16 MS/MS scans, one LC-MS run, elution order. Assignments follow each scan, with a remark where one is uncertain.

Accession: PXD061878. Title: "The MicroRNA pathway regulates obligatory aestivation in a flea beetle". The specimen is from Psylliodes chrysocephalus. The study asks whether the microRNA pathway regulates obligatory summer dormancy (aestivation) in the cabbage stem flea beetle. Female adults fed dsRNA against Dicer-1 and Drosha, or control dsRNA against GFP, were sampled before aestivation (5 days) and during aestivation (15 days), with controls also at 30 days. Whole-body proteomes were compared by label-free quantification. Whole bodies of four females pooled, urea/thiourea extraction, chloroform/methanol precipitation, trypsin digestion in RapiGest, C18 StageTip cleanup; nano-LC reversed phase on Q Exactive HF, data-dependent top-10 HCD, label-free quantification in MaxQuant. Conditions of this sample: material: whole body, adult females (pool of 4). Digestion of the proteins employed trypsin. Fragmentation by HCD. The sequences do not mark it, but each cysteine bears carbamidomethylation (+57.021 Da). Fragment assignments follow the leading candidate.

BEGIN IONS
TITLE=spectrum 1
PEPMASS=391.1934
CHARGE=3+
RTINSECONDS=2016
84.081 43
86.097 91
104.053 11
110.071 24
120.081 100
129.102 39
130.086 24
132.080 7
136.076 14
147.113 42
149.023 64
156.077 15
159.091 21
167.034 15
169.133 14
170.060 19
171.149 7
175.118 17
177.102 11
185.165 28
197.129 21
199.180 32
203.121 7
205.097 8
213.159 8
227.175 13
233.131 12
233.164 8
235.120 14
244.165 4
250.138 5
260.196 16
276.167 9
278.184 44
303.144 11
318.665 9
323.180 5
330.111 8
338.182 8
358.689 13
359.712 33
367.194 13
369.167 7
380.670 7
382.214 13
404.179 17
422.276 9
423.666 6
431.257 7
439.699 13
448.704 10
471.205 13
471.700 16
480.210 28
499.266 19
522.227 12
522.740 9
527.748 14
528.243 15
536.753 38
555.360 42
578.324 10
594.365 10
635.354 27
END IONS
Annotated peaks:
147.113 → y1 +K
423.666 → y7 2+
480.210 → y8 2+ +I
536.753 → y9 2+ +L
213.159 → b2 +VL
129.102 → y1-H2O
130.086 → y1-NH3
471.205 → y8-H2O 2+
471.700 → y8-NH3 2+
527.748 → y9-H2O 2+
528.243 → y9-NH3 2+
185.165 → a2
84.081 → immonium K-NH3
86.097 → immonium L/I
120.081 → immonium F
Call: VLIAENEAFK with a calcium ion in place of two protons (+37.947 Da); the site is not settled [40%]

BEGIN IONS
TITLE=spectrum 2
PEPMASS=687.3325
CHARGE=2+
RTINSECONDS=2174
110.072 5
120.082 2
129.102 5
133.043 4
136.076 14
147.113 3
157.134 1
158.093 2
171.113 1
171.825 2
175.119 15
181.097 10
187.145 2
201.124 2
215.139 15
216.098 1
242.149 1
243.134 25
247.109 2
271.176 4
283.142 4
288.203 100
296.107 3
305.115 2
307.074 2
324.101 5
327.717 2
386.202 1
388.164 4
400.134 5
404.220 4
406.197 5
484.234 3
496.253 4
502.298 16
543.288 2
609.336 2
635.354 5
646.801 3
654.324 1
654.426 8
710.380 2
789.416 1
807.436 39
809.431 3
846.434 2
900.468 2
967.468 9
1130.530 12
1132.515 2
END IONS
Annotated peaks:
175.119 → y1 +R
496.253 → y4 +SAY
609.336 → y5 +I
710.380 → y6 +T
807.436 → y7 +P
404.220 → y7 2+
967.468 → y8 +C
484.234 → y8 2+
1130.530 → y9 +Y
243.134 → b2 +IE
406.197 → b3 +Y
158.093 → y1-NH3
215.139 → a2
201.124 → IS internal
296.107 → YC-CO internal
324.101 → YC internal
133.043 → immonium C(cam)
136.076 → immonium Y
Call: IEYCPTISAYR selected as M+1 [99%]
Organism: Psylliodes chrysocephalus

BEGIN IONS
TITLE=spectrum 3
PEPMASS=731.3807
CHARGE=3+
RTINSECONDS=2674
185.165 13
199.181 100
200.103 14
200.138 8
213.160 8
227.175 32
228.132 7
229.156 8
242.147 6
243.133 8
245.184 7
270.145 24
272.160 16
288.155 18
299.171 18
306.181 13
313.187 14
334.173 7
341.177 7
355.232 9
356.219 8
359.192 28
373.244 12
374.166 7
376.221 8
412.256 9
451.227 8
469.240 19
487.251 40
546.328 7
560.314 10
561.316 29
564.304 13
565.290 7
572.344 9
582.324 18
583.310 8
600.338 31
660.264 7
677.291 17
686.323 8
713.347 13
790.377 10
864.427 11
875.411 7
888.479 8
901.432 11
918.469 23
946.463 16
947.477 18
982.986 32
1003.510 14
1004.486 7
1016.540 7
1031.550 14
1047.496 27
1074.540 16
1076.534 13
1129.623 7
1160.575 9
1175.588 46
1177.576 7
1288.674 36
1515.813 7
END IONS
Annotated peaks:
546.328 → y5
888.479 → y8 +NLD
1003.510 → y9 +D
1074.540 → y10 +A
1175.588 → y11 +T
1288.674 → y12 +I
1515.813 → y14 +NI
982.986 → y19 2+
227.175 → b2 +II
790.377 → b8
1016.540 → b10 +II
199.181 → a2
270.145 → ISS-H2O internal
288.155 → ISS internal
Call: IISSSGMNIITADNLDEAAKK selected as M+1 [90%]
Organism: Psylliodes chrysocephalus

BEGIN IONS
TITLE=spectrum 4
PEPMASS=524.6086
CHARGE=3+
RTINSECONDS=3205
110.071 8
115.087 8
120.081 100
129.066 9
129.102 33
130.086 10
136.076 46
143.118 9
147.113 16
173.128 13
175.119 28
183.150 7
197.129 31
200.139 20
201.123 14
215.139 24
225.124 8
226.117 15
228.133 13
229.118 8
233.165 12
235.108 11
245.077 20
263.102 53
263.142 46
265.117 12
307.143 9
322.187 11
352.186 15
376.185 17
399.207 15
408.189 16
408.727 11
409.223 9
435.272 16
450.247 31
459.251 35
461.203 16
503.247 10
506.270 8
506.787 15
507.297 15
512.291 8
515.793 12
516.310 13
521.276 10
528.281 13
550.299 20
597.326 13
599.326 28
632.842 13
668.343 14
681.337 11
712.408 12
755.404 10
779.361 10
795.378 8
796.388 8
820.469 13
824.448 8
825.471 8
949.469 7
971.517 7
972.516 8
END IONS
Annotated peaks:
147.113 → y1 +K
307.143 → y2 +C
408.189 → y3 +T
521.276 → y4 +L
668.343 → y5 +F
528.281 → b5
755.404 → b8 +LGG
129.102 → y1-H2O
130.086 → y1-NH3
399.207 → y6-H2O 2+
120.081 → immonium F
Call: KGNLDLGGFFLTCK selected as M+2 [95%]
Organism: Psylliodes chrysocephalus

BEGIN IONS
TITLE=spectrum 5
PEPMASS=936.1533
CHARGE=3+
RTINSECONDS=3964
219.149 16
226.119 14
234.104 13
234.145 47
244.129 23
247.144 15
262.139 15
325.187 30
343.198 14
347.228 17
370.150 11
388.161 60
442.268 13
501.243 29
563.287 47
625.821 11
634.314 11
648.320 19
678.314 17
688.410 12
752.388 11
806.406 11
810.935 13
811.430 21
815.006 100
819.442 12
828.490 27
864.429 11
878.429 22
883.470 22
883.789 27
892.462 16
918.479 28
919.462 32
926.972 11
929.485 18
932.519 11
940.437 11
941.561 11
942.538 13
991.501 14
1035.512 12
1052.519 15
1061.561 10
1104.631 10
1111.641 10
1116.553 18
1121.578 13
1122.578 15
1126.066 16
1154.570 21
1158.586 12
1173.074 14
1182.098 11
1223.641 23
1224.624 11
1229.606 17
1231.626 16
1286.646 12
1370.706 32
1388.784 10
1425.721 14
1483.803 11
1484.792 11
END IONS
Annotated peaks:
878.429 → y8
991.501 → y9 +L
1154.570 → y10 +Y
1425.721 → y13 +GTL
926.972 → y17 2+
806.406 → b8
634.314 → b12 2+
244.129 → y2-NH3
811.430 → y15-H2O 2+
918.479 → y17-NH3 2+
1035.512 → b10-NH3
625.821 → b12-NH3 2+
Call: QAPASHITFVNTIGTLYLSESLNSNK selected as M+1 [85%]
Organism: Psylliodes chrysocephalus

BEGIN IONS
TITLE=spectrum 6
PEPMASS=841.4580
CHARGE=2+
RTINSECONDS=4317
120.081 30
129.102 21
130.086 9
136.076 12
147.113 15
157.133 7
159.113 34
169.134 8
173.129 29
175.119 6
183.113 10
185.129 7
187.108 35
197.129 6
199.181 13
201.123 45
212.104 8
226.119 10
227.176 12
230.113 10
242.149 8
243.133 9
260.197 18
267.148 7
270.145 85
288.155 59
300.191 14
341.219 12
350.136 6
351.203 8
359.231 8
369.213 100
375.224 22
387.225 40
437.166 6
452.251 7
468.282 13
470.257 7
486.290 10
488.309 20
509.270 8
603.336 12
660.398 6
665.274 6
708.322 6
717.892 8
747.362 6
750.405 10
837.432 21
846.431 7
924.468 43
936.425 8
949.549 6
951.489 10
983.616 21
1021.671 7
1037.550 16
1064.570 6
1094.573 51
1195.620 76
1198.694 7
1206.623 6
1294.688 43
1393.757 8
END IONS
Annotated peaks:
147.113 → y1 +K
260.197 → y2 +L
375.224 → y3 +D
488.309 → y4 +I
603.336 → y5 +D
750.405 → y6 +F
837.432 → y7 +S
924.468 → y8 +S
1037.550 → y9 +L
1094.573 → y10 +G
1195.620 → y11 +T
1294.688 → y12 +V
1393.757 → y13 +V
187.108 → b2 +SV
288.155 → b3 +T
387.225 → b4 +V
486.290 → b5 +V
129.102 → y1-H2O
130.086 → y1-NH3
270.145 → b3-H2O
369.213 → b4-H2O
468.282 → b5-H2O
159.113 → a2
359.231 → a4
173.129 → VT-CO internal
183.113 → VT-H2O internal
201.123 → VT internal
300.191 → VTV internal
350.136 → SFD internal
437.166 → SSFD internal
120.081 → immonium F
Call: SVTVVTGLSSFDIDLK selected as M+1 [99%]
Organism: Psylliodes chrysocephalus

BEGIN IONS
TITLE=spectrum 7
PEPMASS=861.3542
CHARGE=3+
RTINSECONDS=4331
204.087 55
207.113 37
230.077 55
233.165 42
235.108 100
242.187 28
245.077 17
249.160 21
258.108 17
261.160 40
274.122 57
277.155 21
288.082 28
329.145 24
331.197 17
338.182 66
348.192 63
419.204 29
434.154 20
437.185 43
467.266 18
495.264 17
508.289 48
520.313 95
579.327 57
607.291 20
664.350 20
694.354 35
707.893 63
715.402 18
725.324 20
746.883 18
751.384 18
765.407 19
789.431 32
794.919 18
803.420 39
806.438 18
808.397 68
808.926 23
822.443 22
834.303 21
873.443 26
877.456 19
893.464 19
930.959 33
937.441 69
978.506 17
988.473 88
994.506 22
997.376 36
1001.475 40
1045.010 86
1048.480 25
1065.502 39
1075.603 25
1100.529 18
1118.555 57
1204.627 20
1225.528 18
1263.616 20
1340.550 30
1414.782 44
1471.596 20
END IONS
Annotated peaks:
338.182 → y2 +YR
508.289 → y4 +GI
579.327 → y5 +A
694.354 → y6 +D
808.397 → y7 +N
937.441 → y8 +E
1065.502 → y9 +Q
1225.528 → y10 +C
1340.550 → y11 +D
1471.596 → y12 +M
288.082 → b3 +DGD
834.303 → b7
997.376 → b8 +Y
1048.480 → y9-NH3
434.154 → LCC internal
437.185 → CLY internal
Call: DGDLCCLYIMDCQENDAGIYR selected as M+1 [99%]
Organism: Psylliodes chrysocephalus

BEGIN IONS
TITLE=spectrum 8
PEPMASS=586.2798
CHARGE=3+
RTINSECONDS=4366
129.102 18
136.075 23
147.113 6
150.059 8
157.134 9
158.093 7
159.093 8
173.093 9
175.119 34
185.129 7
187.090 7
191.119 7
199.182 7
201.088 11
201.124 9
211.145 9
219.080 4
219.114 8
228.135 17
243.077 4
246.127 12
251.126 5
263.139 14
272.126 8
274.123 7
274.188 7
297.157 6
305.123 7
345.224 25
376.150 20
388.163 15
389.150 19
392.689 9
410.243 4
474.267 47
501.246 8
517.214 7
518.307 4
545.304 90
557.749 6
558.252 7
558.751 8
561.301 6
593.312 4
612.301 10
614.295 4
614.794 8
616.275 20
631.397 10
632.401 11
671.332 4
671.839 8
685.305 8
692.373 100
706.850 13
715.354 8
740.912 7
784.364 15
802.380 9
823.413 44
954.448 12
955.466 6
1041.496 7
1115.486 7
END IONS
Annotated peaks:
175.119 → y1 +R
274.188 → y2 +V
345.224 → y3 +A
474.267 → y4 +E
545.304 → y5 +A
692.373 → y6 +F
823.413 → y7 +M
954.448 → y8 +M
1041.496 → y9 +S
228.135 → b2 +VQ
388.163 → b3 +C
501.246 → b4 +I
616.275 → b5 +D
715.354 → b6 +V
802.380 → b7 +S
158.093 → y1-NH3
784.364 → b7-H2O
173.093 → AE-CO internal
191.119 → FA-CO internal
201.088 → AE internal
219.080 → SM internal
219.114 → FA internal
246.127 → CI-CO internal
272.126 → AEA internal
274.123 → CI internal
389.150 → CID internal
Call: VQCIDVSMMFAEAVR selected as M+1 [99%]
Organism: Psylliodes chrysocephalus

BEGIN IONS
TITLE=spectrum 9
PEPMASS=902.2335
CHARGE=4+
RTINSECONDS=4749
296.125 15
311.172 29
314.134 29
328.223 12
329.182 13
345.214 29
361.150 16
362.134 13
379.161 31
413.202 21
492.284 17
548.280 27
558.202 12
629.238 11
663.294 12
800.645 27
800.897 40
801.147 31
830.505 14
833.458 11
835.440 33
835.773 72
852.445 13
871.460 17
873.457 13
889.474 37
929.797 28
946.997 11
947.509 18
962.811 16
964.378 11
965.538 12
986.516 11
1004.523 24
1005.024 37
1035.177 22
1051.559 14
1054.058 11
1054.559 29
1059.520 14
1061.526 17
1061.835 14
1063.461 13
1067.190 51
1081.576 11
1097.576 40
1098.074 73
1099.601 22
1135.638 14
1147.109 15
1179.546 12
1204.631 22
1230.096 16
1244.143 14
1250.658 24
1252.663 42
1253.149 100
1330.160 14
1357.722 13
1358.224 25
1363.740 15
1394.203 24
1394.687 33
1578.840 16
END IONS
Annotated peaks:
345.214 → y3 +PTK
492.284 → y4 +F
830.505 → y7 +PIK
946.997 → y16 2+
1004.523 → y17 2+ +D
1054.058 → y18 2+ +V
1097.576 → y19 2+ +S
1147.109 → y20 2+ +V
1252.663 → y22 2+ +PN
835.440 → y22 3+
1357.722 → y24 2+ +PL
328.223 → b3 +LLT
889.474 → b8
986.516 → b9 +P
1099.601 → b10 +L
1244.143 → y22-NH3 2+
871.460 → b8-H2O
1578.840 → b15-NH3
311.172 → PNV internal
329.182 → ITN internal
835.773 → y22 3+ isotope
1005.024 → y17 2+ isotope
1054.559 → y18 2+ isotope
1098.074 → y19 2+ isotope
1358.224 → y24 2+ isotope
Call: LLTAFDLDPLPNVSVDDITNNTEKFPIKFPTK selected as M+3 [80%]; alternatively LLTAFDLDPLPN[Deamidated]VSVDDITNNTEKFPIKFPTK selected as M+2 [5%]
Organism: Psylliodes chrysocephalus

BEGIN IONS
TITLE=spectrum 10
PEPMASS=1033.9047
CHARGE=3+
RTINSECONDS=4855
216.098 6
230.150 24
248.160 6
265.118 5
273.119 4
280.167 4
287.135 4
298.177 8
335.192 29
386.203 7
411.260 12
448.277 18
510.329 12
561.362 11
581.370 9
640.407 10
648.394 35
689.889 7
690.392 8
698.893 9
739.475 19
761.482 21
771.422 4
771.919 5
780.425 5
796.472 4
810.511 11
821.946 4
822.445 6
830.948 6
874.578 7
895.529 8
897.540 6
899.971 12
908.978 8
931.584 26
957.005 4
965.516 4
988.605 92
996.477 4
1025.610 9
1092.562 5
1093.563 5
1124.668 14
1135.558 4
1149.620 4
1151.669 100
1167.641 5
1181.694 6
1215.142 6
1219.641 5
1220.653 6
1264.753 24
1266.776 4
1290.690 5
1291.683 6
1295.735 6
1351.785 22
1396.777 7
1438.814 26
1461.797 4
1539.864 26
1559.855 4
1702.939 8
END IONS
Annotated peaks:
248.160 → y2 +TK
335.192 → y3 +S
448.277 → y4 +L
561.362 → y5 +L
648.394 → y6 +S
761.482 → y7 +I
931.584 → y9 +GL
988.605 → y10 +G
1151.669 → y11 +Y
1264.753 → y12 +L
1351.785 → y13 +S
1438.814 → y14 +S
1539.864 → y15 +T
1702.939 → y16 +Y
230.150 → b2 +TK
640.407 → b6
739.475 → b7 +V
810.511 → b8 +A
897.540 → b9 +S
1025.610 → b10 +Q
1124.668 → b11 +V
1181.694 → b12 +G
1295.735 → b13 +N
1396.777 → b14 +T
698.893 → b14 2+
1559.855 → b15 +Y
780.425 → b15 2+
830.948 → b16 2+ +T
689.889 → b14-H2O 2+
771.422 → b15-H2O 2+
771.919 → b15-NH3 2+
821.946 → b16-H2O 2+
822.445 → b16-NH3 2+
908.978 → b18-H2O 2+
965.516 → b19-H2O 2+
216.098 → SQ internal
265.118 → TY internal
273.119 → GNT internal
280.167 → PSL-H2O internal
287.135 → ASQ internal
298.177 → PSL internal
386.203 → VASQ internal
411.260 → PSLL internal
510.329 → PSLLV internal
581.370 → PSLLVA internal
690.392 → b14-H2O 2+ isotope
Call: TKPSLLVASQVGNTYTSSLYGGLISLLSTK selected as M+1 [99%]
Organism: Psylliodes chrysocephalus

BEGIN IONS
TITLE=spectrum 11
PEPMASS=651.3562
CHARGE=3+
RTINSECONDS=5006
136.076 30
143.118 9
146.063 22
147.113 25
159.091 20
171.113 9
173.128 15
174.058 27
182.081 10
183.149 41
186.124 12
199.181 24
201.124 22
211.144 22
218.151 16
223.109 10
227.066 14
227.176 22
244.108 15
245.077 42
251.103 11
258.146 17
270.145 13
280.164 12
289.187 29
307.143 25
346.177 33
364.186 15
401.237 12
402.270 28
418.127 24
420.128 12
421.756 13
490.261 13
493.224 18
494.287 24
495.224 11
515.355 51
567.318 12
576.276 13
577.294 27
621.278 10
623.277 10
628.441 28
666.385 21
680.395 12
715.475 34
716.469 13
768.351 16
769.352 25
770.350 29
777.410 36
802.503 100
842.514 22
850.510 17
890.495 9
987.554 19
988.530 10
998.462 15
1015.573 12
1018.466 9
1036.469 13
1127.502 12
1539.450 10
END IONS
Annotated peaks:
147.113 → y1 +K
218.151 → y2 +A
289.187 → y3 +A
402.270 → y4 +L
515.355 → y5 +I
628.441 → y6 +I
715.475 → y7 +S
802.503 → y8 +S
251.103 → b2 +YS
364.186 → b3 +L
1036.469 → b10
201.124 → y2-NH3
346.177 → b3-H2O
1018.466 → b10-H2O
223.109 → a2
258.146 → GIS internal
401.237 → ISSI internal
136.076 → immonium Y
159.091 → immonium W
Call: YSLLGWSDGGISSIILAAK selected as M+1 [99%]
Organism: Psylliodes chrysocephalus

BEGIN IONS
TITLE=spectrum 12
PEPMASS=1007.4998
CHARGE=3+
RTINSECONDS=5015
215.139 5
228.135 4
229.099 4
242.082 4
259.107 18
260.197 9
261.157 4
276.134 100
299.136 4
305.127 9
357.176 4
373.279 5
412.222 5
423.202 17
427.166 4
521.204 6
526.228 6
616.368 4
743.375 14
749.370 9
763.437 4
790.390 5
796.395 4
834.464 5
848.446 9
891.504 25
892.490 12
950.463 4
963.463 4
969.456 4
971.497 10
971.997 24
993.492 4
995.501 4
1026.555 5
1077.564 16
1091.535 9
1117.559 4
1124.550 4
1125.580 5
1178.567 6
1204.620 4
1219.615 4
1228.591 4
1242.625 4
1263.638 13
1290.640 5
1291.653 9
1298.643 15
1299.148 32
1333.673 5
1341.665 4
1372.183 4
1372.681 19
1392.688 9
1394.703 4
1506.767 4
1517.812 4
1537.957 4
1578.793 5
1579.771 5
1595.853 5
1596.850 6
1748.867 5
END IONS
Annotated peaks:
260.197 → y2 +IK
373.279 → y3 +I
616.368 → y5 +NE
763.437 → y6 +F
834.464 → y7 +A
891.504 → y8 +G
1077.564 → y9 +W
1263.638 → y11 +GE
1392.688 → y12 +E
1748.867 → y15 +ENL
1298.643 → y22 2+
1372.183 → y23 2+ +F
276.134 → b2 +FQ
423.202 → b3 +F
259.107 → b2-NH3
228.135 → NL internal
357.176 → ENL internal
749.370 → PTNWLH internal
1299.148 → y22 2+ isotope
1372.681 → y23 2+ isotope
Call: FQFPTNWLHVENLEGEWGAFNEIIK selected as M+2 [95%]
Organism: Psylliodes chrysocephalus

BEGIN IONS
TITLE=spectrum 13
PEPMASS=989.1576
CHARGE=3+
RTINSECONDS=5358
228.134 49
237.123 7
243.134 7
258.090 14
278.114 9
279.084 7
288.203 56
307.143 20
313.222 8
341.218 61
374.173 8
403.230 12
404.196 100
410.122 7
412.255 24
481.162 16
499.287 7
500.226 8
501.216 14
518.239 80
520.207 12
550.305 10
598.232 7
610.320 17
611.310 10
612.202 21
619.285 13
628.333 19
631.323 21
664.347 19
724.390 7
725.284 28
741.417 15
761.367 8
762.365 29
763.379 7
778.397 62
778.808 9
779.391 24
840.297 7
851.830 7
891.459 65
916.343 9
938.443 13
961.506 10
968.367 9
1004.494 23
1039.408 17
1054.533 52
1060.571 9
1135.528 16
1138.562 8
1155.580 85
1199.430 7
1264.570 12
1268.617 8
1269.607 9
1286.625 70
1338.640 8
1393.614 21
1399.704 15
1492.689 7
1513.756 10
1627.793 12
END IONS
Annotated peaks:
288.203 → y2 +LR
403.230 → y3 +D
550.305 → y4 +F
664.347 → y5 +N
778.397 → y6 +N
891.459 → y7 +L
1054.533 → y8 +Y
1155.580 → y9 +T
1286.625 → y10 +M
1399.704 → y11 +L
1513.756 → y12 +N
1627.793 → y13 +N
228.134 → b2 +NL
341.218 → b3 +L
412.255 → b4 +A
499.287 → b5 +S
628.333 → b6 +E
741.417 → b7 +I
961.506 → b9 +GY
1060.571 → b10 +V
761.367 → y6-NH3
1138.562 → y9-NH3
1268.617 → y10-H2O
1269.607 → y10-NH3
610.320 → b6-H2O
611.310 → b6-NH3
724.390 → b7-NH3
313.222 → a3
243.134 → EI internal
278.114 → NY internal
762.365 → y6-NH3 isotope
Call: NLLASEIGYVNYNNLMTYLNNFDLR selected as M+1 [95%]
Organism: Psylliodes chrysocephalus

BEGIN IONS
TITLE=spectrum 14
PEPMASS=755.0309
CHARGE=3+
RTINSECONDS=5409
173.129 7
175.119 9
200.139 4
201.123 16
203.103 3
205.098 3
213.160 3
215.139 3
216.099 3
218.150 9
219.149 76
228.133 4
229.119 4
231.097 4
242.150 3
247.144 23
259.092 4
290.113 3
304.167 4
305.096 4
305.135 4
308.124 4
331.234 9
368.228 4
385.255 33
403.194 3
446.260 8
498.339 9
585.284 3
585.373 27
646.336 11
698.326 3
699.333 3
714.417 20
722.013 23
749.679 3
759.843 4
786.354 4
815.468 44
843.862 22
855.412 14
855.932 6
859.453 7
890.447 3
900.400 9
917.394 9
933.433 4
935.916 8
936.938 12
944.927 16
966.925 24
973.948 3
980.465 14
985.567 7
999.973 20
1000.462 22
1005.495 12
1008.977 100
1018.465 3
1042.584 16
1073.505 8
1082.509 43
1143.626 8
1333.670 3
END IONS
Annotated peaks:
218.150 → y2 +AK
331.234 → y3 +I
446.260 → y4 +D
646.336 → y6 +AE
859.453 → y8 +NV
855.412 → y16 2+
980.465 → y18 2+ +SY
1008.977 → y19 2+ +G
1082.509 → y20 2+ +F
722.013 → y20 3+
247.144 → b2 +VF
304.167 → b3 +G
200.139 → y2-H2O
201.123 → y2-NH3
999.973 → y19-H2O 2+
1000.462 → y19-NH3 2+
1073.505 → y20-H2O 2+
219.149 → a2
205.098 → FG internal
228.133 → LN internal
229.119 → DI internal
242.150 → GAL internal
290.113 → GSY-H2O internal
308.124 → GSY internal
Call: VFGSYSELIEGALNVAEDIAK plus a calcium ion in place of two protons (+37.947 Da), site not determined [90%]
Organism: Psylliodes chrysocephalus

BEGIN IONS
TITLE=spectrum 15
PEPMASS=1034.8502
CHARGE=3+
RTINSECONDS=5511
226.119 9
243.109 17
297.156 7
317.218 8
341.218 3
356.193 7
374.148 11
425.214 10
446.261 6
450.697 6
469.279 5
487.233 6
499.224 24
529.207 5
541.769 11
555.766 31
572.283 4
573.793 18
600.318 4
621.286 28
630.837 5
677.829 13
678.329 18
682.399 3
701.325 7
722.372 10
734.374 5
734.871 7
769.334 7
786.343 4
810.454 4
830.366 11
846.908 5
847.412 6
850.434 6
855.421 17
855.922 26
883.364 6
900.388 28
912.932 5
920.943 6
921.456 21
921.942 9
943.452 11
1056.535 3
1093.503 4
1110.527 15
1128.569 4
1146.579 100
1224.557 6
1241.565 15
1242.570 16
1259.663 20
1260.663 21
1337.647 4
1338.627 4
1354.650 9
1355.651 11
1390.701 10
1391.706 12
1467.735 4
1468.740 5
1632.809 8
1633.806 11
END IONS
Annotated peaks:
317.218 → y3 +IGK
446.261 → y4 +E
722.372 → y6 +FE
850.434 → y7 +Q
1146.579 → y10 +PQA
573.793 → y10 2+
1259.663 → y11 +L
1390.701 → y12 +M
1632.809 → y14 +NQ
529.207 → b5
786.343 → b8 +GSI
900.388 → b9 +N
1110.527 → b11 +PL
1241.565 → b12 +M
1354.650 → b13 +L
1467.735 → b14 +I
1128.569 → y10-H2O
883.364 → b9-NH3
1093.503 → b11-NH3
226.119 → PQ internal
243.109 → NQ internal
297.156 → PQA internal
341.218 → LIN internal
356.193 → INQ internal
374.148 → NQM internal
425.214 → PQAQ internal
469.279 → LINQ internal
487.233 → INQM internal
572.283 → PQAQF internal
682.399 → PLMLIN internal
701.325 → PQAQFE internal
1242.570 → b12 isotope
1260.663 → y11 isotope
1355.651 → b13 isotope
1391.706 → y12 isotope
1468.740 → b14 isotope
1633.806 → y14 isotope
Call: MPDNAGSINPLMLINQMLPQAQFEEIGK selected as M+3 [85%]; alternatively PMDNAGSINPLMLINQMLPQAQFEEIGK selected as M+3 [15%]
Organism: Psylliodes chrysocephalus

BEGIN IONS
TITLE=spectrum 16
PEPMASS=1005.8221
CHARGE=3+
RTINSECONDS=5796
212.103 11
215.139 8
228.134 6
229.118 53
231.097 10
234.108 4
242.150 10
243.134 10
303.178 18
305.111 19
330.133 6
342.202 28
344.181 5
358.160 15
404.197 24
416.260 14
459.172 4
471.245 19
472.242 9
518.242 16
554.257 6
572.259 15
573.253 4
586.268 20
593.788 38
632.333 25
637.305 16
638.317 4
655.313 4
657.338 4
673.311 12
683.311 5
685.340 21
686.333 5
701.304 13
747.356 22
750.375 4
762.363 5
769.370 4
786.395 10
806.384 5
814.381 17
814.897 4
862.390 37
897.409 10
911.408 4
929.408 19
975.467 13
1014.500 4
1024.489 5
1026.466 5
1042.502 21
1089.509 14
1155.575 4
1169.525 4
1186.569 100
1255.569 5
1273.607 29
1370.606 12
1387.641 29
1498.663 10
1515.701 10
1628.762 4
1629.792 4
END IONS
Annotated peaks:
303.178 → y2 +QR
416.260 → y3 +I
632.333 → y5 +SE
747.356 → y6 +D
862.390 → y7 +D
975.467 → y8 +I
1089.509 → y9 +N
1186.569 → y10 +P
593.788 → y10 2+
1273.607 → y11 +S
637.305 → y11 2+
1387.641 → y12 +N
1515.701 → y13 +Q
814.897 → y14 2+ +L
229.118 → b2 +DL
342.202 → b3 +L
471.245 → b4 +E
586.268 → b5 +D
685.340 → b6 +V
814.381 → b7 +E
929.408 → b8 +D
1042.502 → b9 +I
1155.575 → b10 +I
1370.606 → y12-NH3
1498.663 → y13-NH3
806.384 → y14-NH3 2+
911.408 → b8-H2O
1024.489 → b9-H2O
1014.500 → a9
212.103 → PN internal
215.139 → IT internal
228.134 → NI internal
231.097 → TE internal
242.150 → LQ internal
243.134 → LE internal
344.181 → ITE internal
358.160 → LED internal
459.172 → DVED internal
472.242 → TELQ internal
Call: DLLEDVEDIITELQNSPNIDDSEIQR selected as M+2 [99%]
Organism: Psylliodes chrysocephalus